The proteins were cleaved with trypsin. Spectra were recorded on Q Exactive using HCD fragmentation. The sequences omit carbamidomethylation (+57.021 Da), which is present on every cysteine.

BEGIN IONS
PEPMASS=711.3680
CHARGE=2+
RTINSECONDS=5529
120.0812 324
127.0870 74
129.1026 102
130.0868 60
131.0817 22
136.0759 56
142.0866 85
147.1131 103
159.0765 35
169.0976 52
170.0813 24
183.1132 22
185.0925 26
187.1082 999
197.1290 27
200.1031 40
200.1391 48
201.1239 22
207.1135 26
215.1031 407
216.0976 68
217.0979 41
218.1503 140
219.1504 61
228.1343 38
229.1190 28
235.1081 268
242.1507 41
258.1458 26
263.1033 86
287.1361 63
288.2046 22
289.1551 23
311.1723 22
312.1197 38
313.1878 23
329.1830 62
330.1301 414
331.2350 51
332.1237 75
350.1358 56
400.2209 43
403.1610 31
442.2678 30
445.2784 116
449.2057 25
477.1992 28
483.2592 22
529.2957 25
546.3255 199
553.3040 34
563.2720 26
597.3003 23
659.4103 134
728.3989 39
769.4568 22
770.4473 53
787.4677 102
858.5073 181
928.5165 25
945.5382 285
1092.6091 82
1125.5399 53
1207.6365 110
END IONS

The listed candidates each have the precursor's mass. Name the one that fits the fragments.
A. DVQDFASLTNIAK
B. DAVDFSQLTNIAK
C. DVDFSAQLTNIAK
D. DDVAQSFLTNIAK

Option C. Matched fragment ions of the b and y series: 8 for A, 7 for B, 14 for C and 8 for D.

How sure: confident, 99%
Fragment annotation:
147.1131	y(1)
218.1503	y(2)
331.2350	y(3)
445.2784	y(4)
546.3255	y(5)
659.4103	y(6)
787.4677	y(7)
858.5073	y(8)
945.5382	y(9)
1092.6091	y(10)
1207.6365	y(11)
215.1031	b(2)
330.1301	b(3)
477.1992	b(4)
129.1026	y(1)-H2O
130.0868	y(1)-NH3
200.1391	y(2)-H2O
201.1239	y(2)-NH3
529.2957	y(5)-NH3
769.4568	y(7)-H2O
770.4473	y(7)-NH3
928.5165	y(9)-NH3
312.1197	b(3)-H2O
187.1082	a(2)
449.2057	a(4)
131.0817	internal SA-CO
159.0765	internal SA
200.1031	internal AQ
207.1135	internal FS-CO
216.0976	internal TN
217.0979	internal FS-H2O
228.1343	internal NI
235.1081	internal FS
242.1507	internal QL
263.1033	internal DF
287.1361	internal SAQ
311.1723	internal LTN-H2O
313.1878	internal AQL
329.1830	internal LTN
332.1237	internal DFS-H2O
350.1358	internal DFS
400.2209	internal SAQL
442.2678	internal LTNI
120.0812	imm(F)